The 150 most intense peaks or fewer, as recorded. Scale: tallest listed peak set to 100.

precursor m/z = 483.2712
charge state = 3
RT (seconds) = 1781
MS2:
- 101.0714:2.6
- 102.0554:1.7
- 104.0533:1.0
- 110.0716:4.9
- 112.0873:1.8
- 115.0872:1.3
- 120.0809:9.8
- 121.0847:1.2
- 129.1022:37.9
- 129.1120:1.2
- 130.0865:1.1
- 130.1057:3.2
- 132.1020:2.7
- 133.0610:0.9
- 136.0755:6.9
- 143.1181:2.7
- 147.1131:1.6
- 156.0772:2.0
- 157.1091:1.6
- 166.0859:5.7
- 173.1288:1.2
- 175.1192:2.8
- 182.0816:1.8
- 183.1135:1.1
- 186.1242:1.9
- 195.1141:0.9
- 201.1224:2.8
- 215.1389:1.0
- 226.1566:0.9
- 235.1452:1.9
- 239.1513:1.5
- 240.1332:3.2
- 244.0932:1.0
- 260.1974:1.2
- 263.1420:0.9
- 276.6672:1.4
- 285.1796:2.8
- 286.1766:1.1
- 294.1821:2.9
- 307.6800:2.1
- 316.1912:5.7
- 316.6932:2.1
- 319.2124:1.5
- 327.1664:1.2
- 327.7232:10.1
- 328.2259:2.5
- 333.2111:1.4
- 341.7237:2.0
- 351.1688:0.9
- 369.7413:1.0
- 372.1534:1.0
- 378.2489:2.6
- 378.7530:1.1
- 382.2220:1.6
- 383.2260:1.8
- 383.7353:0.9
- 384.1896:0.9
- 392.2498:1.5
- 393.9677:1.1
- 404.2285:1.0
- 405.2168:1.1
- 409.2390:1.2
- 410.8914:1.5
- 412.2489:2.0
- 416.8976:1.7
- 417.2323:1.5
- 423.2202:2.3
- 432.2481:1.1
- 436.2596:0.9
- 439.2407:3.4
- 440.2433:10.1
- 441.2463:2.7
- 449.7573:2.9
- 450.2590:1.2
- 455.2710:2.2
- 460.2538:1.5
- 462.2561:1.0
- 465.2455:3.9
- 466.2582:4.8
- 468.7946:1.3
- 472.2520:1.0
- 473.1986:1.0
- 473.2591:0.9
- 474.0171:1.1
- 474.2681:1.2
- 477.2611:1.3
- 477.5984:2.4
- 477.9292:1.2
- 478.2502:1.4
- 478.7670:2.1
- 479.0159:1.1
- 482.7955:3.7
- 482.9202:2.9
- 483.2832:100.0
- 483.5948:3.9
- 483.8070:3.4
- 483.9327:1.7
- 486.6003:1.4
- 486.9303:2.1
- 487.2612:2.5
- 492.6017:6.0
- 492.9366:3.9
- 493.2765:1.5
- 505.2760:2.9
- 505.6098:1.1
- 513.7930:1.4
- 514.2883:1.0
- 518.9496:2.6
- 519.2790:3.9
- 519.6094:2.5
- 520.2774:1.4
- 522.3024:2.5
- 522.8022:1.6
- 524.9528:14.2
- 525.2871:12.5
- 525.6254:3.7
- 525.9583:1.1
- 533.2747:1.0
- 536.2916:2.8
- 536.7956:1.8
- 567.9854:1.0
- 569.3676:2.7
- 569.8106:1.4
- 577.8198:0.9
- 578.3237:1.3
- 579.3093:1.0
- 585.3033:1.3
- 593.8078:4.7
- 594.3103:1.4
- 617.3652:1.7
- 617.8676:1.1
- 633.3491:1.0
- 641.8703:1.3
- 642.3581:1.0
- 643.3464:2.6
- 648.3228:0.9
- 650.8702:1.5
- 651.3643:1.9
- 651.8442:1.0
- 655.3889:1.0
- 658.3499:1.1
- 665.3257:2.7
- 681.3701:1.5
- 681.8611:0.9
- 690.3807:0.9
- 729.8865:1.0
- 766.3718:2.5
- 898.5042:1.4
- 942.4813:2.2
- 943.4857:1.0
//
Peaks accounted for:
mz,ion
166.0859,y1
294.1821,y2
665.3257,y5
766.3718,y6
285.1796,b5^2
341.7237,b6^2
392.2498,b7^2
898.5042,b8
449.7573,b8^2
513.7930,b9^2
577.8198,b10^2
641.8703,b11^2
404.2285,y3-18
405.2168,y3-17
533.2747,y4-17
276.6672,b5-17^2
333.2111,b6-17^2
383.7353,b7-17^2
505.2760,b9-17^2
633.3491,b11-17^2
143.1181,a2
477.2611,precursor-18^3
477.5984,precursor-17^3
101.0714,imm Q
112.0873,imm R-17
120.0809,imm F
129.1120,imm R
121.0847,imm F+i
450.2590,b8^2+i
477.9292,precursor-17^3+i
578.3237,b10^2+i
Peptide: GLRKNITDQQKF
Assignment confidence: 99%
Chemical formula: C63H106N20O19
Error: -1.8 ppm
Intensity explained: 14%
Bonds covered: 7 of 11
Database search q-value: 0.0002
Measured neutral mass: 1446.792 Da

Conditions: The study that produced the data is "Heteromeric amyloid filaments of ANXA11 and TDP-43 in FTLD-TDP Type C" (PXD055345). The biological source of the sample is Homo sapiens. Conditions of this sample: material: prefrontal cortex, sarkosyl-insoluble filament extract; clinical group: FTLD-TDP type C; extract: sarkosyl-insoluble, chymotrypsin digest; fraction: 4. The proteins had been digested by chymotrypsin. How were the spectra acquired? On Q Exactive Plus, using HCD.